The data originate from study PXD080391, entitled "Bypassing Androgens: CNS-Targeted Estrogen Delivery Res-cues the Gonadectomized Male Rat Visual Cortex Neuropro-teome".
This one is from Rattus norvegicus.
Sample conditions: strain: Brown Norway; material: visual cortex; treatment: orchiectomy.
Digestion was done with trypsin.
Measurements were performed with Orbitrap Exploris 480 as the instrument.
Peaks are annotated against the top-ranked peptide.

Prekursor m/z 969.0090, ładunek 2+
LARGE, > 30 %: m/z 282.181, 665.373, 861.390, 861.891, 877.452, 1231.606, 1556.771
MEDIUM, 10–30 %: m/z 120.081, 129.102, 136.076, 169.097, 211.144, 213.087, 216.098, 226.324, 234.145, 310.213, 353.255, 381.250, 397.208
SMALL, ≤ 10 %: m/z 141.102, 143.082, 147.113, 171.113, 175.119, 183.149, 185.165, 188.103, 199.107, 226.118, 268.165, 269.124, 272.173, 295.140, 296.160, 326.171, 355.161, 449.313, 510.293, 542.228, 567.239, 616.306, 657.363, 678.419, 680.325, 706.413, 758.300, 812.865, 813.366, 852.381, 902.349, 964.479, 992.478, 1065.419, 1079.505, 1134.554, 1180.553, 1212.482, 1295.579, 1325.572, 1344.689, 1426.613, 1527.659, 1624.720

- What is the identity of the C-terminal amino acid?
  Arginine (R).

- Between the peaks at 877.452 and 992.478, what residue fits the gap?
  The residue mass of aspartate (D) is 115.027, which matches the gap of 115.026.

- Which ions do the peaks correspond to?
  * 175.12 = y_1
* 272.17 = y_2
* 665.37 = y_7
* 877.45 = y_9
* 992.48 = y_10
* 1134.55 = y_12
* 1231.61 = y_13
* 616.31 = y_13++
* 1344.69 = y_14
* 1556.77 = y_16
* 169.10 = b_2
* 282.18 = b_3
* 381.25 = b_4
* 706.41 = b_7
* 141.10 = a_2
* 353.26 = a_4
* 678.42 = a_7
* 143.08 = internal AA
* 183.15 = internal PL-CO
* 211.14 = internal PL
* 213.09 = internal PD
* 226.12 = internal GPA
* 310.21 = internal PLV
* 326.17 = internal PDI
* 355.16 = internal PAAD
* 567.24 = internal PAADPD

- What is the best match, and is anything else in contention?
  {"APLVPDIPAADPDPGPAAPR": 0.99}
Probably mixed in: NTPPTMDTDGSYFLYSK/2 at m/z 968.93, with y_1 147.11, b_2 216.10, y_2 234.15, y_3 397.21, y_4 510.29, y_5 657.36, y_8 964.48, y_9 1079.51, y_10 1180.55, y_11 1295.58, y_12 1426.61, y_13 1527.66, y_14 1624.72